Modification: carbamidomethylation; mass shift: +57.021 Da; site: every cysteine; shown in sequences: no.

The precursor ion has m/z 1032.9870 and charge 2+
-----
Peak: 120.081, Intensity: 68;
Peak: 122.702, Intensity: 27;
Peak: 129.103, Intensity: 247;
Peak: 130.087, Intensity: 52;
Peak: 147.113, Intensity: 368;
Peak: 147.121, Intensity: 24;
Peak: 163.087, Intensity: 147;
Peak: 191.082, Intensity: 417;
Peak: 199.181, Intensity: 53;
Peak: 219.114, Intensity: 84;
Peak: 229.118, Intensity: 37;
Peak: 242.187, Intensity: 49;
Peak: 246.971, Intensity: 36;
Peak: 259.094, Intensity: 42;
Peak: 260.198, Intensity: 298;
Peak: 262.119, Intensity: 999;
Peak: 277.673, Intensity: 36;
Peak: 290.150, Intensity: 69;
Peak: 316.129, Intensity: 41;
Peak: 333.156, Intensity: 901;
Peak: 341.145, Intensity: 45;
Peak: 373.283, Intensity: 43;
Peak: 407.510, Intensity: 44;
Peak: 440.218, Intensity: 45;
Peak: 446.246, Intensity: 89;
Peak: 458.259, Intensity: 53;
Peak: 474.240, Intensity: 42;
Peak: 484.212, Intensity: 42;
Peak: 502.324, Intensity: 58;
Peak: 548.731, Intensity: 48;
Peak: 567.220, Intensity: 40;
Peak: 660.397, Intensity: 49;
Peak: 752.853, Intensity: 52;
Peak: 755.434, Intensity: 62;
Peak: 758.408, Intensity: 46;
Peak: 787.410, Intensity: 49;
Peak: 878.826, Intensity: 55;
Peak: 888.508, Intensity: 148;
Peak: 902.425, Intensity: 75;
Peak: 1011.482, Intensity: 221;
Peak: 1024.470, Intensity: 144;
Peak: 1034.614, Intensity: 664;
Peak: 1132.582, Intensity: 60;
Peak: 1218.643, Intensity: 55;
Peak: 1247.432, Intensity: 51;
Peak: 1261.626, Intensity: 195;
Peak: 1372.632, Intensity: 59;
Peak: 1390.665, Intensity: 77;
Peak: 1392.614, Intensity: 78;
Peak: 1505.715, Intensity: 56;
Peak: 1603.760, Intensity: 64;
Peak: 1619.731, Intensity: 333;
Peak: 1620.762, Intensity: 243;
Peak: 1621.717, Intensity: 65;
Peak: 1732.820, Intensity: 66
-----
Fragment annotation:
y1 +K 147.113
y2 +I 260.198
y3 +I 373.283
y4 +E 502.324
y7 +KEE 888.508
y9 +ED 1132.582
y10 +E 1261.626
y11 +E 1390.665
y12++ +N 752.853
y13 +D 1619.731
y14 +L 1732.820
y15++ +A 902.425
b1 +[+43.0058]-F 191.082
b2 +A 262.119
b3 +A 333.156
b4 +L 446.246
y1-H2O 129.103
y1-NH3 130.087
y2-H2O 242.187
a1 163.087
p-NH3++ 1024.470
int. LD 229.118
int. EE 259.094
immonium F 120.081
Suggested sequence: [+43.0058]-FAALDNEEEDKEEEIIK
Estimated confidence: 0.99
PTMs: carbamylation on the N-terminus
Molecular formula: C88H137N21O36
Precursor error: +2.9 ppm
Explained intensity: 66%
Cleavages seen: 13 of 16
Protein's organism: Homo sapiens
Neutral mass: 2063.959 Da
Residues whose order the peaks leave open: E9-D10, K11-E13

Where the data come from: Sampled organism(s): Homo sapiens. Conditions of this sample: strain: HEK293T; material: cells; method: Q Exactive, data-dependent MS/MS. Digestion enzyme: trypsin. The fragmentation method was HCD.